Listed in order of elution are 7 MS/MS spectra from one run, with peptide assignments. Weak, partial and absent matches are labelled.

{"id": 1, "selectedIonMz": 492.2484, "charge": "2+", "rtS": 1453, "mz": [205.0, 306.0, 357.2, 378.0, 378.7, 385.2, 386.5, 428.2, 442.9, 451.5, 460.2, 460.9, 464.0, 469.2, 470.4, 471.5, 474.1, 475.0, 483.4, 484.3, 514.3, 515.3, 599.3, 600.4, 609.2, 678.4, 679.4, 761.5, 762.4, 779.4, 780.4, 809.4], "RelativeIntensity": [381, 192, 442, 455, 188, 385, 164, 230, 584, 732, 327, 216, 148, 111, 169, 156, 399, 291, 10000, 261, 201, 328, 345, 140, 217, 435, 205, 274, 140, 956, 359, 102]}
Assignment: GM[+15.9949]TYSAPLK
Certainty: high
Competing matches: none
Peak annotations: b(2) 205.0; y(3) 357.2; y(4) 428.2; b(4) 469.2; p-18^2 483.4; y(5) 515.3; a(6) 599.3; b(6)-18 609.2; y(6) 678.4; y(6) isotope 679.4; y(7)-18 761.5; y(7) 779.4; y(7) isotope 780.4

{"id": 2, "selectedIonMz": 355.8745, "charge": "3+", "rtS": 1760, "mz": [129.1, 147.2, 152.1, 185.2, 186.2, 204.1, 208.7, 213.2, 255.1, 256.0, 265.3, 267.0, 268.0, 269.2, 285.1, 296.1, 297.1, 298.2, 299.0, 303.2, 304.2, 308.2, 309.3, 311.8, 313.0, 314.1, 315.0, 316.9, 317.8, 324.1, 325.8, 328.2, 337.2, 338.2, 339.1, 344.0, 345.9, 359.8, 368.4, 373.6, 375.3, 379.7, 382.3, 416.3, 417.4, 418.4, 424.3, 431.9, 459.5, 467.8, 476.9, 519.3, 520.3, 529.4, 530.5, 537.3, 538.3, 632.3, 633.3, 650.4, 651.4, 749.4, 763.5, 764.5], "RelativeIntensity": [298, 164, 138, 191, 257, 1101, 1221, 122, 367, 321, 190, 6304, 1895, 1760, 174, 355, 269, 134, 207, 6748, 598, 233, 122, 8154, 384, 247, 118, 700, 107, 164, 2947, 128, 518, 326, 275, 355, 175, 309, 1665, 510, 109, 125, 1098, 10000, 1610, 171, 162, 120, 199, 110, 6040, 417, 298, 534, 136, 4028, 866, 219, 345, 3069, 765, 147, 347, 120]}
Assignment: IGHNDILVGK
Certainty: high
Competing matches: none
Peak annotations: y(1)-18 129.1; y(2)-18 186.2; y(2) 204.1; y(4)^2 208.7; y(3) 303.2; b(3) 308.2; b(6)^2 325.8; b(7)^2 382.3; y(4) 416.3; y(4) isotope 417.4; y(9)^2 476.9; b(5)-18 519.3; y(5) 529.4; y(5) isotope 530.5; b(5) 537.3; b(5) isotope 538.3; b(6)-17 633.3; b(6) 650.4; b(6) isotope 651.4; b(7) 763.5; b(7) isotope 764.5

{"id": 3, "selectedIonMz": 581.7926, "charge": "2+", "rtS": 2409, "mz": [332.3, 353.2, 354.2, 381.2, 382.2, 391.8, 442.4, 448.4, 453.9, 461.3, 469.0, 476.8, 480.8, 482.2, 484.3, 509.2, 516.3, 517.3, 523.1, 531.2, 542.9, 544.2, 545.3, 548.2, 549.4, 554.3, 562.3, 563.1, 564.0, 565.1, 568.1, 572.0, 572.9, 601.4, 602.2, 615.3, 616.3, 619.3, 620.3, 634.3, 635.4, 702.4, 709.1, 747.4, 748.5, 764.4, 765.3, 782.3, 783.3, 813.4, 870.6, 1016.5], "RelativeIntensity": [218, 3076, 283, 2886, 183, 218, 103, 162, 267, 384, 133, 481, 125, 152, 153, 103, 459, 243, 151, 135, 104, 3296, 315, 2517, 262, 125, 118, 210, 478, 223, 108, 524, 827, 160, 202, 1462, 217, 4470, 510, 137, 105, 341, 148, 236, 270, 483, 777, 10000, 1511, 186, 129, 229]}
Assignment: [-17.0265]-QVGIYASEGQK
Certainty: high
Competing matches: none
Peak annotations: y(3) 332.3; a(4) 353.2; b(4) 381.2; b(4) isotope 382.2; y(7)^2 391.8; y(4) 461.3; y(9)^2 476.8; a(5) 516.3; b(5) 544.2; b(5) isotope 545.3; y(5) 548.2; y(5) isotope 549.4; p-18^2 572.9; y(6)-17 602.2; b(6) 615.3; b(6) isotope 616.3; y(6) 619.3; y(6) isotope 620.3; b(7) 702.4; y(7)-18 764.4; y(7)-17 765.3; y(7) 782.3; y(7) isotope 783.3; b(10) 1016.5

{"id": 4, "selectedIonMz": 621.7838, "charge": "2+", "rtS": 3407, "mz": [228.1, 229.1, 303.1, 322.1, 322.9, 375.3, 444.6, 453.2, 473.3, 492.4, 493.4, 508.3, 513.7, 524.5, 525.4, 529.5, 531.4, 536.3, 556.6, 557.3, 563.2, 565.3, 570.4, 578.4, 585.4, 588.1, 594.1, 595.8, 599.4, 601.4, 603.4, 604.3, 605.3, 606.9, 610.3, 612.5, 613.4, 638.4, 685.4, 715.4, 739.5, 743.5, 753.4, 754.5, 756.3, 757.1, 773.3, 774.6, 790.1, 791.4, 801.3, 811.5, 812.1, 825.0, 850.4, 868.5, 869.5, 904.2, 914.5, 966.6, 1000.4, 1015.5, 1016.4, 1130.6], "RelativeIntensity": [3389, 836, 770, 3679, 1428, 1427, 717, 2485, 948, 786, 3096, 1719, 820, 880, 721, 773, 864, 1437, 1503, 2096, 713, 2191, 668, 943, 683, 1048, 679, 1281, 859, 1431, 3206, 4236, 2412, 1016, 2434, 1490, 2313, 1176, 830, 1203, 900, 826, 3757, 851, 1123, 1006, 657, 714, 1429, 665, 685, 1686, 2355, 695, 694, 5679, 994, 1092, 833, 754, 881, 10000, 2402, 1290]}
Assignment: INFDDNAMFR
Certainty: high
Competing matches: none
Peak annotations: b(2) 228.1; y(2) 322.1; b(3) 375.3; y(3) 453.2; b(4)-17 473.3; y(8)^2 508.3; y(4) 524.5; y(9)^2 565.3; y(5) 638.4; y(6) 753.4; y(6) isotope 754.5; b(7)-17 773.3; y(7)-18 850.4; y(7) 868.5; y(7) isotope 869.5; y(8) 1015.5; y(8) isotope 1016.4

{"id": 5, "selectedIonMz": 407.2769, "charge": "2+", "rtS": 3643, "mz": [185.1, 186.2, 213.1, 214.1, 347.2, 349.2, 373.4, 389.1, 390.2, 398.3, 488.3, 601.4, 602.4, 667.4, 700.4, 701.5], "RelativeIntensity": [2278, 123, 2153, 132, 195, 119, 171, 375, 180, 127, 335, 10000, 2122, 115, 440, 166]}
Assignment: LVLDLIK
Certainty: fairly high
Competing matches: LVLLVEK (very low)
The fragments do not clearly separate these candidates.
Peak annotations, taking the likeliest candidate: a(2) 185.1; b(2) 213.1; y(4) 488.3; y(5) 601.4; y(5) isotope 602.4; b(6) 667.4; y(6) 700.4; y(6) isotope 701.5

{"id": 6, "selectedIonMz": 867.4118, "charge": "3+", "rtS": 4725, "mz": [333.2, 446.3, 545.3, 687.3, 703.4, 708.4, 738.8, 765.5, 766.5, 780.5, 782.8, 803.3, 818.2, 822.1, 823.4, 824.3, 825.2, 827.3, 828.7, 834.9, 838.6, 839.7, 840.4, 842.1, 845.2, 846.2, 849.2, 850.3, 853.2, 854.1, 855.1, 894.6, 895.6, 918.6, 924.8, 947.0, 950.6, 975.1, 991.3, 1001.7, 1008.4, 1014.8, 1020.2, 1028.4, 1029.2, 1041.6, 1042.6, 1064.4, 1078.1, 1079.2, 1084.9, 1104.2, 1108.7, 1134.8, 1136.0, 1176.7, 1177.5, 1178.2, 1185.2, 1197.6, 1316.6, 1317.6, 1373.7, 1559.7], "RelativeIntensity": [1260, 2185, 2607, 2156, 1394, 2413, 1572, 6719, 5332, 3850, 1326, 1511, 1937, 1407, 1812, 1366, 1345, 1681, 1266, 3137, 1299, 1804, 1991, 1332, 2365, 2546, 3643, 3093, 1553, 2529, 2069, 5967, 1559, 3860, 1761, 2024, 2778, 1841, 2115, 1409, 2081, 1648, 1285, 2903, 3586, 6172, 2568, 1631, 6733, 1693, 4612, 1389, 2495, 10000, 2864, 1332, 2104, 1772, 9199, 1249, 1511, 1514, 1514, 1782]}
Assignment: VM[+15.9949]EMLSEHTLEGWFEGYVLTGR
Certainty: low
Competing matches: VMEM[+15.9949]LSEHTLEGWFEGYVLTGR (low)
The fragments leave the site open.
Peak annotations, taking the likeliest candidate: y(3) 333.2; y(4) 446.3; y(5) 545.3; b(12)^2 687.3; y(6) 708.4; y(7) 765.5; b(13)^2 780.5; y(21)^3 834.9; b(14)-18^2 845.2; b(14)^2 854.1; y(8) 894.6; y(8) isotope 895.6; b(15)^2 918.6; b(16)^2 947.0; y(17)^2 991.3; b(17)^2 1028.4; y(9) 1041.6; y(9) isotope 1042.6; b(18)^2 1078.1; y(19)-18^2 1104.2; b(19)^2 1134.8; y(20)^2 1177.5; b(20)^2 1185.2; b(11) 1316.6; b(11) isotope 1317.6; b(12) 1373.7; b(13) 1559.7

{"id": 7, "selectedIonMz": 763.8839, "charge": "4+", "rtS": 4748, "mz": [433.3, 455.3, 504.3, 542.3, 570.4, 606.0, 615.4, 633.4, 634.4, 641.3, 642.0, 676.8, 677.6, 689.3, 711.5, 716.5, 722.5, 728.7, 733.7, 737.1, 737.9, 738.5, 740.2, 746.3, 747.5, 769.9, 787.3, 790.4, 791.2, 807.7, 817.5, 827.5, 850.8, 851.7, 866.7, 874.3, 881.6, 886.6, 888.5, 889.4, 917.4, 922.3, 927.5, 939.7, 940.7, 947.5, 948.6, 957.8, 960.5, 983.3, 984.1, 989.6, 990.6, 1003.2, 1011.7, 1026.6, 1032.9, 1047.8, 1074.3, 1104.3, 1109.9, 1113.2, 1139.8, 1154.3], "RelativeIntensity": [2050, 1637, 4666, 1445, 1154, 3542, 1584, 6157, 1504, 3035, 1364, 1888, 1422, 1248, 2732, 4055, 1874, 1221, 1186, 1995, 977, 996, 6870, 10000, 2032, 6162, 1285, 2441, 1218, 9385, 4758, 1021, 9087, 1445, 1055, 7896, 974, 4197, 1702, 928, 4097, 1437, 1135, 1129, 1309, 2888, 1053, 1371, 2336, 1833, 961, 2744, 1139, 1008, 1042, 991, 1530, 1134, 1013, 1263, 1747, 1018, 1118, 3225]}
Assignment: NVQLSPELEEAAAQVQQEVTAAIEAEER
Certainty: high
Competing matches: none
Peak annotations: y(3) 433.3; b(4) 455.3; y(4) 504.3; b(5) 542.3; y(5) 633.4; y(5) isotope 634.4; y(6) 746.3; y(6) isotope 747.5; y(14)^2 787.3; b(15)^2 790.4; y(7) 817.5; y(15)^2 850.8; y(16)^2 886.6; y(8) 888.5; y(8) isotope 889.4; y(17)^2 922.3; y(18)^2 957.8; y(9) 989.6; y(9) isotope 990.6; b(19)^2 1032.9; b(22)^2 1154.3

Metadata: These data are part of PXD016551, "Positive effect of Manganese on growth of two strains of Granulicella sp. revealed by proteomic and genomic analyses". Sample from Granulicella sp. Cells bead-beaten in TE buffer, cytosolic proteins separated by SDS-PAGE, lanes cut into 10 slices, in-gel trypsin digestion; EASY-nLC II 76 min gradient, LTQ Orbitrap Velos, data-dependent top-20 CID, positive mode. The sample: strain: 5B5; genome: CP046444; material: cells (cytosolic protein extract); time: day 4 of growth; medium: PSYL5 medium. Proteolysis was carried out with trypsin. The measurements used LTQ Orbitrap Velos as the mass spectrometer and CID for fragmentation. Fragment tolerance: 0.5 m/z.